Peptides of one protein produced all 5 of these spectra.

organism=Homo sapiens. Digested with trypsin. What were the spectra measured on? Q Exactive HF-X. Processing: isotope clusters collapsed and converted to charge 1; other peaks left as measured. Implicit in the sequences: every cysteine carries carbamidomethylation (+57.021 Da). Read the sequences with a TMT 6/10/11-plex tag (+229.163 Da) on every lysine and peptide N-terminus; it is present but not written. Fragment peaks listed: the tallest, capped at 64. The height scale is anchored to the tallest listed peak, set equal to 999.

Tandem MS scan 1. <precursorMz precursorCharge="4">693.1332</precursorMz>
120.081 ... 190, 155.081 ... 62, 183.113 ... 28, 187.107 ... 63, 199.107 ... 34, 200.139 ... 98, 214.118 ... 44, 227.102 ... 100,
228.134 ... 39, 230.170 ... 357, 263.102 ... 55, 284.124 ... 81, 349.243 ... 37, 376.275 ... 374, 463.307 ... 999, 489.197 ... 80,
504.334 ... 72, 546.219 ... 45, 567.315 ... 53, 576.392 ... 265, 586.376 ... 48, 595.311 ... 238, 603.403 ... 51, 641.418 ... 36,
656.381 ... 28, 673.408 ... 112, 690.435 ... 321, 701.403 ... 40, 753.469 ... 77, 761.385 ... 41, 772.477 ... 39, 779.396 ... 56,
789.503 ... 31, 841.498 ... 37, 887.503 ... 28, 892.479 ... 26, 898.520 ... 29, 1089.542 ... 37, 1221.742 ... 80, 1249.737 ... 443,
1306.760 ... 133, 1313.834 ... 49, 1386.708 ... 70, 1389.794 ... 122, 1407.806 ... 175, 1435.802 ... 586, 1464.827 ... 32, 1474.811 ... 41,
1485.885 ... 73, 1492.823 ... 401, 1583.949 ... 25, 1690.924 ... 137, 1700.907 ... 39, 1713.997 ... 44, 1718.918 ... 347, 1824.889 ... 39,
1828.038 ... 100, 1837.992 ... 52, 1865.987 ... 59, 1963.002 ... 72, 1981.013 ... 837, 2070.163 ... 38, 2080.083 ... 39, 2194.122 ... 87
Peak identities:
376.275	y1+
463.307	y2+
576.392	y3+
690.435	y4+
789.503	y5+
595.311	b3+
779.396	b5+
892.479	b6+
1249.737	b7+
1306.760	b8+
1435.802	b9+
1492.823	b10+
1718.918	b12+
1865.987	b13+
1981.013	b14+
2080.083	b15+
2194.122	b16+
673.408	y4-NH3+
772.477	y5-NH3+
887.503	y6-NH3+
761.385	b5-H2O+
1474.811	b10-H2O+
1700.907	b12-H2O+
1963.002	b14-H2O+
349.243	a1+
567.315	a3+
1221.742	a7+
1407.806	a9+
1464.827	a10+
1690.924	a12+
1837.992	a13+
155.081	internal-GP
199.107	internal-PE-CO
200.139	internal-NL-CO
214.118	internal-VN
227.102	internal-PE
228.134	internal-NL
263.102	internal-FD
284.124	internal-EGP
489.197	internal-PEFD
841.498	internal-PSLKGE
120.081	imm F
230.170	whole tag
Match: FSMPSLKGEGPEFDVNLSK
Certainty: 99%

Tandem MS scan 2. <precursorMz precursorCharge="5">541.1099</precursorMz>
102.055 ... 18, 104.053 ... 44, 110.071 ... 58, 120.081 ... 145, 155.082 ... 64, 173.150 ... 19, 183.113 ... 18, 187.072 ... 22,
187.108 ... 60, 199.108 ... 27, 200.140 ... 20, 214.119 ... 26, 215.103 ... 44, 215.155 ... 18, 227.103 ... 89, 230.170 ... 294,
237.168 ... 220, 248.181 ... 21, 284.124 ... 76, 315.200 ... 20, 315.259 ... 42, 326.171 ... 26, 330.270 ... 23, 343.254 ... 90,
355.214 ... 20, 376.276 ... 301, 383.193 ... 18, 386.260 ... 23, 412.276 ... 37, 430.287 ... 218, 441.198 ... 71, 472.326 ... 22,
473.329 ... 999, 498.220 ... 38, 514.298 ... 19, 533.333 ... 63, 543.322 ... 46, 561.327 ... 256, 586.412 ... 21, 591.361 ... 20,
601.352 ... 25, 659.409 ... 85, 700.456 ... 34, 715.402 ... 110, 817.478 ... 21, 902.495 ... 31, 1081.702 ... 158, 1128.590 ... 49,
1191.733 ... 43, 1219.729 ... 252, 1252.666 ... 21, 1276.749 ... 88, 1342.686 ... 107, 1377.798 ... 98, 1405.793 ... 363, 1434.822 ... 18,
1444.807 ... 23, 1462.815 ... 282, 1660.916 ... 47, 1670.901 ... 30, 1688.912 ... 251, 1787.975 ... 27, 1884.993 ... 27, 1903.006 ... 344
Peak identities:
376.276	y1+
473.329	y2+
237.168	y2++
586.412	y3+
700.456	y4+
343.254	b1+
430.287	b2+
561.327	b3+
715.402	b5+
1219.729	b7+
1276.749	b8+
1405.793	b9+
1462.815	b10+
1688.912	b12+
1787.975	b13+
1903.006	b14+
412.276	b2-H2O+
543.322	b3-H2O+
1444.807	b10-H2O+
1670.901	b12-H2O+
1884.993	b14-H2O+
315.259	a1+
533.333	a3+
1191.733	a7+
1377.798	a9+
1434.822	a10+
1660.916	a12+
155.082	internal-PG
187.072	internal-GE
187.108	internal-VD-CO
199.108	internal-PE-CO
214.119	internal-VN
215.103	internal-VD
227.103	internal-PE
284.124	internal-EGP
326.171	internal-PEV
383.193	internal-GPEV
441.198	internal-PEVD
601.352	internal-KGEG
659.409	internal-PGFK
102.055	imm E
104.053	imm M
120.081	imm F
230.170	whole tag
Match: ISMPGFKGEGPEVDVNLPK
Certainty: 99%

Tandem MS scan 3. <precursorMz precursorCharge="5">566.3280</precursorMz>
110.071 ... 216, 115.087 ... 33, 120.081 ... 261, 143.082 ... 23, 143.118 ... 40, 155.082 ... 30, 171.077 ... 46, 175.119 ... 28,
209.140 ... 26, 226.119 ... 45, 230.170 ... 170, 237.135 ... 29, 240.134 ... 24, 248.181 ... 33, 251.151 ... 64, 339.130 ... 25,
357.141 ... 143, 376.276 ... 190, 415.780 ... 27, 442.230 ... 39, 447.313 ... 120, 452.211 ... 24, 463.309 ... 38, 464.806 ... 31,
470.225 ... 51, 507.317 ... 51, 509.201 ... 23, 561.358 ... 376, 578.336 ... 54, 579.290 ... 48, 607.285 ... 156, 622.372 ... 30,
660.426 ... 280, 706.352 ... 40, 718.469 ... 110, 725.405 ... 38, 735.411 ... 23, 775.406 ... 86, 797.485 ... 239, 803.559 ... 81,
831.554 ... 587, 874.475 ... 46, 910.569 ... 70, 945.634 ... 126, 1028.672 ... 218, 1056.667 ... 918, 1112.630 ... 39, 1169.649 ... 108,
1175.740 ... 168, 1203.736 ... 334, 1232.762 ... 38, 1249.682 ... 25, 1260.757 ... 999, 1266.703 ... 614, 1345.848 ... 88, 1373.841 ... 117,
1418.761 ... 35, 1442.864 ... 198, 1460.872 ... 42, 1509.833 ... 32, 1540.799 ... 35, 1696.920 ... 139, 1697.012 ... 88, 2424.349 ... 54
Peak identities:
376.276	y1+
447.313	y2+
561.358	y3+
660.426	y4+
797.485	y5+
910.569	y6+
1112.630	y8+
1169.649	y9+
1266.703	y10+
718.469	b2+
831.554	b3+
464.806	b4++
1056.667	b5+
1203.736	b6+
1260.757	b7+
1373.841	b8+
1460.872	b9+
1249.682	y10-NH3+
622.372	b7-NH3++
1442.864	b9-H2O+
803.559	a3+
1028.672	a5+
1175.740	a6+
1232.762	a7+
1345.848	a8+
155.082	internal-PG
209.140	internal-HV-CO
226.119	internal-PQ
237.135	internal-HV
251.151	internal-LH
357.141	internal-PGSD
470.225	internal-PGSDL
607.285	internal-PGSDLH
110.071	imm H
120.081	imm F
230.170	whole tag
Match: MKLPQFGISTPGSDLHVNAK
Certainty: 99%

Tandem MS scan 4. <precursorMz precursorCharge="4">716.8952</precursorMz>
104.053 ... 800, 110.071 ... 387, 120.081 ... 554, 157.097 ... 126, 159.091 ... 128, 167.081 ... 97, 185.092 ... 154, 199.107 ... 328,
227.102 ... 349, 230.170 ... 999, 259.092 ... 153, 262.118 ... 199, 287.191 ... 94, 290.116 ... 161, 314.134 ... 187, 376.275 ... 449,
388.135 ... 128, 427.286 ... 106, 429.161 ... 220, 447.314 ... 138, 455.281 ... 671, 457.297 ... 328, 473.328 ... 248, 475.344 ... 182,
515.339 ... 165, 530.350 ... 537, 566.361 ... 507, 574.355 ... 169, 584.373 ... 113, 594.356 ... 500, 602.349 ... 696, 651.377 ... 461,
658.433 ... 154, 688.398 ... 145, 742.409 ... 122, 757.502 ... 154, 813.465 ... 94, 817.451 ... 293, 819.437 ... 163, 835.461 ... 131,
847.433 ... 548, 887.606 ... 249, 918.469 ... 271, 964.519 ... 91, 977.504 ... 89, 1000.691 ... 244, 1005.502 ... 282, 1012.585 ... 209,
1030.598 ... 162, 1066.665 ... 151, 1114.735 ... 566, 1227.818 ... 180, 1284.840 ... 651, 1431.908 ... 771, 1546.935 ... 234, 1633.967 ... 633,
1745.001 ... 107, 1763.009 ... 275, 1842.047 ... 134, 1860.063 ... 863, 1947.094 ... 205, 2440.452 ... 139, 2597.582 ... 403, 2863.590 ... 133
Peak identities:
376.275	y1+
473.328	y2+
530.350	y3+
887.606	y4+
1000.691	y5+
1114.735	y6+
1227.818	y7+
1284.840	y8+
1431.908	y9+
1546.935	y10+
1633.967	y11+
1763.009	y12+
1860.063	y13+
1947.094	y14+
287.191	b1+
455.281	b3+
602.349	b4+
847.433	b6+
918.469	b7+
1005.502	b8+
1745.001	y12-H2O+
1842.047	y13-H2O+
427.286	a3+
574.355	a4+
819.437	a6+
977.504	a8+
157.097	internal-SP-CO
167.081	internal-SP-H2O
185.092	internal-SP
199.107	internal-PE-CO
227.102	internal-PE
262.118	internal-FN
290.116	internal-MAS
314.134	internal-SPE
429.161	internal-PESD
104.053	imm M
120.081	imm F
230.170	whole tag
Match: GPAFNMASPESDFGINLKGPK
Certainty: 99%

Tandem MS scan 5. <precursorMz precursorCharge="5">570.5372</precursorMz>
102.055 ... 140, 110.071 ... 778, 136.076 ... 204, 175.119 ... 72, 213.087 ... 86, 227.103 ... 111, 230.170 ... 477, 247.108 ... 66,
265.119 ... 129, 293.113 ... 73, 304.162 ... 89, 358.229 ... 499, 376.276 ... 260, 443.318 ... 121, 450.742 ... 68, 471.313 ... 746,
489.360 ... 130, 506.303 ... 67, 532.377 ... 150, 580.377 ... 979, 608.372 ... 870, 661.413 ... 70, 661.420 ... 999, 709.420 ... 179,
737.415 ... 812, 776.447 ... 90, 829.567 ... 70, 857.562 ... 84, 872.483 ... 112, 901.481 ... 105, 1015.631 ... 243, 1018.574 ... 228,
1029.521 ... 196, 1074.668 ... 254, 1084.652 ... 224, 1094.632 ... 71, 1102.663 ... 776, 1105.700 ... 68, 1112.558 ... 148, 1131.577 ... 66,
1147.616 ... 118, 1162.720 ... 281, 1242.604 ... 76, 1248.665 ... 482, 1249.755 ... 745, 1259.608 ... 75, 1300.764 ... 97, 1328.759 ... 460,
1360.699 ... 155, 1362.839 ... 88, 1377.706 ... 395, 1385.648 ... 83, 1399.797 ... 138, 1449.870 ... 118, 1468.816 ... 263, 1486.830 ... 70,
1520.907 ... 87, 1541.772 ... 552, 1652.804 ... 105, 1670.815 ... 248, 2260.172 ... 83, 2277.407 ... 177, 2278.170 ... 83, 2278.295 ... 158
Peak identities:
376.276	y1+
489.360	y2+
661.413	y4+
1105.700	y6+
1162.720	y7+
1249.755	y8+
1362.839	y9+
1449.870	y10+
1520.907	y11+
857.562	b5+
1015.631	b7+
1102.663	b8+
1328.759	b10+
1399.797	b11+
1486.830	b12+
872.483	b15++
1094.632	b17++
1084.652	b8-H2O+
1468.816	b12-H2O+
829.567	a5+
1074.668	a8+
1300.764	a10+
102.055	imm E
230.170	whole tag
Match: GKGGVTGSPEASISGSKGDLK
Certainty: 99%

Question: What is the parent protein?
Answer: Neuroblast differentiation-associated protein AHNAK (AHNAK, Q09666).